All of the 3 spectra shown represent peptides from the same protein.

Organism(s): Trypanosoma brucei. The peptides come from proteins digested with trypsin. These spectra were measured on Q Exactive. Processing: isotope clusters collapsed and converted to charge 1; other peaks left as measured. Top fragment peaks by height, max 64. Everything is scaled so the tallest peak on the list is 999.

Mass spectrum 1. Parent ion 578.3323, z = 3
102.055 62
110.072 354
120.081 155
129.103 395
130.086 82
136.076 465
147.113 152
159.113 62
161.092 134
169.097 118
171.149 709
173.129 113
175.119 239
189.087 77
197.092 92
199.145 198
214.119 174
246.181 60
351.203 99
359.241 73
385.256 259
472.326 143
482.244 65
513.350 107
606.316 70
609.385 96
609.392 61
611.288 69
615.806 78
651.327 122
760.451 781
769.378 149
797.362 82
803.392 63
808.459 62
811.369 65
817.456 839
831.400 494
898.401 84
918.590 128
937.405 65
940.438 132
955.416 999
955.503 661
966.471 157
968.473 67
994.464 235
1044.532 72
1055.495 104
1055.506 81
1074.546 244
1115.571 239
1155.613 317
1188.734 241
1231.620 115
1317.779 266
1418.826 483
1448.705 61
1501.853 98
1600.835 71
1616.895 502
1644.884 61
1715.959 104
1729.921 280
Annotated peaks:
| m/z | ion |
|---|---|
| 175.119 | y1 +R |
| 359.241 | y3 +AL |
| 472.326 | y4 +I |
| 609.385 | y5 +H |
| 918.590 | y8 +PVL |
| 1188.734 | y10 +NR |
| 1317.779 | y11 +E |
| 1418.826 | y12 +T |
| 817.456 | y14^2 +NT |
| 214.119 | b2 +VN |
| 1501.853 | y13-18 |
| 1616.895 | y14-17 |
| 808.459 | y14-18^2 |
| 197.092 | b2-17 |
| 102.055 | immonium E |
| 110.072 | immonium H |
Peptide: VNTTENRPVLHIALR (prob. 0.99)

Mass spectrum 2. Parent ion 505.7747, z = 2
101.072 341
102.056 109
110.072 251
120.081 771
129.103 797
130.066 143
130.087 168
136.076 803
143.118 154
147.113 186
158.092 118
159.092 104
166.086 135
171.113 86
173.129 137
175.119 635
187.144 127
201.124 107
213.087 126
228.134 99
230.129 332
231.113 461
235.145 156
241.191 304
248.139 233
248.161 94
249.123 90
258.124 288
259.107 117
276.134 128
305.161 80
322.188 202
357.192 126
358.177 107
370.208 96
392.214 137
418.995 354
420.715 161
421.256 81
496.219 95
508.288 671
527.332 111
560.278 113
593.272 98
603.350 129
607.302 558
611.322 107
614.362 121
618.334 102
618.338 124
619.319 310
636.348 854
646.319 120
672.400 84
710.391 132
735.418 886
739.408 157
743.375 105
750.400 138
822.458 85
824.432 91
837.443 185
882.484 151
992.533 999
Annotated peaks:
| m/z | ion |
|---|---|
| 175.119 | y1 +R |
| 322.188 | y2 +F |
| 421.256 | y3 +V |
| 508.288 | y4 +S |
| 636.348 | y5 +Q |
| 735.418 | y6 +V |
| 882.484 | y7 +F |
| 276.134 | b2 +QF |
| 158.092 | y1-17 |
| 305.161 | y2-17 |
| 618.334 | y5-18 |
| 619.319 | y5-17 |
| 258.124 | b2-18 |
| 259.107 | b2-17 |
| 357.192 | b3-18 |
| 358.177 | b3-17 |
| 101.072 | a1 |
| 248.139 | a2 |
| 228.134 | internal VQ |
| 120.081 | immonium F |
Peptide: QFVQSVFR (prob. 0.99)

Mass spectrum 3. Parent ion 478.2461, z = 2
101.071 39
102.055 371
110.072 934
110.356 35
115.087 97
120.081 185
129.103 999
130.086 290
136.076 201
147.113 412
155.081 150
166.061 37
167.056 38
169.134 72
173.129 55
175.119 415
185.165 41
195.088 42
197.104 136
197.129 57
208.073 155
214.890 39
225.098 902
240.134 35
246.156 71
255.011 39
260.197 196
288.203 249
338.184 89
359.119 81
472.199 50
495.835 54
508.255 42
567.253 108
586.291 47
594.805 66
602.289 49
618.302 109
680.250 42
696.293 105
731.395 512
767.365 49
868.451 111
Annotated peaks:
| m/z | ion |
|---|---|
| 147.113 | y1 +K |
| 260.197 | y2 +I |
| 618.302 | y5 +NDE |
| 731.395 | y6 +I |
| 868.451 | y7 +H |
| 225.098 | b2 +SH |
| 338.184 | b3 +I |
| 567.253 | b5 +ND |
| 696.293 | b6 +E |
| 129.103 | y1-18 |
| 130.086 | y1-17 |
| 197.104 | a2 |
| 359.119 | internal NDE |
| 102.055 | immonium E |
| 110.072 | immonium H |
Peptide: SHINDEIK (prob. 0.99)

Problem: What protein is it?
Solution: Glucose-6-phosphate isomerase, glycosomal (PGI, P13377).

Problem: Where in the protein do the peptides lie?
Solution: SHINDEIK (106-113), QFVQSVFR (127-134), VNTTENRPVLHIALR (138-152).

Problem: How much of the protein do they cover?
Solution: Sequence coverage is 5% (31 of 607 residues).